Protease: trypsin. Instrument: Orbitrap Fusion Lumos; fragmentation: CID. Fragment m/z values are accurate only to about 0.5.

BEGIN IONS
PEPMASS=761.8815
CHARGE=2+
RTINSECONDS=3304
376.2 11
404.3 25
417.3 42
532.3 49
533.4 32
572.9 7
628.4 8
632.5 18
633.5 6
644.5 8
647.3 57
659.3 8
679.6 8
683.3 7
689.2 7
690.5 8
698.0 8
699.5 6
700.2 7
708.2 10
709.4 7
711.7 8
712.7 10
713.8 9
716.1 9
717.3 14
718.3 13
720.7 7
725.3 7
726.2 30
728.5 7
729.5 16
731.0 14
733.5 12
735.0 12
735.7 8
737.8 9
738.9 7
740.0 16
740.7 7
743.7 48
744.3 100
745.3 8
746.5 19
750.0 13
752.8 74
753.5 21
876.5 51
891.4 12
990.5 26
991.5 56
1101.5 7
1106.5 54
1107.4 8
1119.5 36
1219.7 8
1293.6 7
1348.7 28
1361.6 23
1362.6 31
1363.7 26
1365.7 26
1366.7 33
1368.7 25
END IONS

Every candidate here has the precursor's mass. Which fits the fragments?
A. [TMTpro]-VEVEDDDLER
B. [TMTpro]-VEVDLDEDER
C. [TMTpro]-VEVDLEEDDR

Which one? A, [TMTpro]-VEVEDDDLER. Tally of matched b and y ions: 14 for A, 8 for B and 7 for C.

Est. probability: 99%
Annotated peaks:
| m/z | ion |
|---|---|
| 752.8 | p-H2O++ |
| 647.3 | y5 |
| 991.5 | b6 |
| 1106.5 | b7 |
| 876.5 | b5 |
| 532.3 | y4 |
| 417.3 | y3 |
| 1119.5 | y9 |
| 1348.7 | b9 |
| 990.5 | y8 |
| 404.3 | b1 |
| 632.5 | b3 |
| 891.4 | y7 |
| 733.5 | a4 |
| 376.2 | a1 |
| 1107.4 | b7 isotope |
| 1219.7 | b8 |
| 1101.5 | y9-H2O |
| 633.5 | b3 isotope |